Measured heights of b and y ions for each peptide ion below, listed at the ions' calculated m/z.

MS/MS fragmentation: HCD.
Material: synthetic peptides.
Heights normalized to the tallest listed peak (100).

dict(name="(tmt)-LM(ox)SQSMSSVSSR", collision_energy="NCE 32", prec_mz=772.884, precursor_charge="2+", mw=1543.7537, Mz=[175.119, 262.151, 343.254, 349.183, 490.290, 535.283, 601.761, 622.315, 705.380, 753.356, 792.412, 840.388, 923.453, 968.447, 1010.485, 1055.479, 1097.517, 1196.585, 1202.514], height=[67, 17, 100, 17, 17, 17, 33, 17, 17, 17, 17, 25, 17, 25, 8, 50, 25, 17, 50], ion=["y1", "y2", "b1", "y3", "b2", "y5", "y11++", "y6", "b4", "y7", "b5", "y8", "b6", "y9", "b7", "y10", "b8", "b9", "y11"])

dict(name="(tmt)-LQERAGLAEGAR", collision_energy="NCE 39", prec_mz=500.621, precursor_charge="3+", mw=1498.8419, Mz=[175.119, 246.156, 252.132, 303.178, 308.674, 343.254, 378.732, 414.250, 432.220, 442.761, 450.754, 471.313, 499.303, 503.257, 515.275, 534.822, 579.305, 599.343, 600.355, 616.341, 627.854, 663.372, 673.363, 744.400], height=[87, 3, 2, 68, 1, 29, 37, 3, 31, 9, 32, 38, 25, 74, 5, 37, 18, 54, 30, 14, 78, 39, 100, 34], ion=["y1", "y2", "y5++", "y3", "y6++", "b1", "b4++", "b5++", "y4", "b6++", "y9++", "b2", "b7++", "y5", "y10++", "b8++", "y11++", "b9++", "b3", "y6", "b10++", "b11++", "y7", "y8"])

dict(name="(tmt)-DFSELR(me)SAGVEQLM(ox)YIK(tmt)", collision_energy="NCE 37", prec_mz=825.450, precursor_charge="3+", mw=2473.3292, Mz=[345.197, 376.276, 489.360, 492.266, 496.274, 539.790, 575.309, 579.298, 603.819, 652.423, 708.340, 717.875, 781.904, 799.459, 821.424, 838.446, 884.005, 911.964, 991.541, 992.043, 1040.601, 1065.577, 1169.644, 1305.700, 1434.743, 1562.801, 1675.885], height=[46, 100, 52, 12, 11, 5, 3, 12, 4, 62, 51, 52, 70, 12, 26, 51, 5, 11, 4, 2, 3, 3, 2, 2, 7, 4, 4], ion=["b1", "y1", "y2", "b2", "b6++", "b7++", "b8++", "b3", "b9++", "y3", "b4", "b11++", "b12++", "y4", "b5", "b13++", "y13++", "b14++", "b6", "y15++", "y6", "y16++", "y7", "b10", "b11", "b12", "b13"])

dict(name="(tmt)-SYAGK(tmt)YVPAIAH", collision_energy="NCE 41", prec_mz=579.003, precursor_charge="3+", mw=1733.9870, Mz=[156.077, 227.114, 317.202, 340.198, 480.266, 483.295, 508.288, 564.826, 608.324, 614.361, 662.887, 698.405, 754.948, 790.466, 965.582, 1128.645, 1227.714], height=[100, 25, 6, 2, 5, 31, 2, 60, 2, 70, 6, 27, 3, 1, 1, 2, 2], ion=["y1", "y2", "b1", "y3", "b2", "b5++", "y5", "b6++", "b4", "b7++", "b8++", "b9++", "b10++", "b11++", "b5", "b6", "b7"])

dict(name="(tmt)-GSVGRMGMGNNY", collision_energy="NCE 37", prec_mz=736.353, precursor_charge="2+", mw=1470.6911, Mz=[182.081, 287.192, 296.124, 374.224, 437.742, 473.292, 503.262, 530.314, 531.773, 588.794, 645.816, 686.415, 786.291, 817.455, 942.392, 999.414, 1098.482, 1176.582, 1185.514], height=[29, 48, 23, 77, 16, 77, 16, 52, 19, 74, 100, 13, 10, 10, 10, 39, 35, 19, 42], ion=["y1", "b1", "y2", "b2", "b7++", "b3", "b8++", "b4", "b9++", "b10++", "b11++", "b5", "y7", "b6", "y8", "y9", "y10", "b10", "y11"])

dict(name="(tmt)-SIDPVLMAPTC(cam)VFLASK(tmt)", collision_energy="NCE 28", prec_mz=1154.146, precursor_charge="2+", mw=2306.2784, Mz=[430.286, 463.308, 534.345, 545.313, 741.434, 854.518, 985.559, 1056.596, 1153.649, 1154.644, 1251.697, 1322.734, 1453.774, 1762.980], height=[1, 2, 1, 17, 2, 3, 3, 4, 6, 100, 5, 2, 1, 3], ion=["b2", "y2", "y3", "b3", "b5", "b6", "b7", "b8", "b9", "y8", "y9", "y10", "y11", "y14"])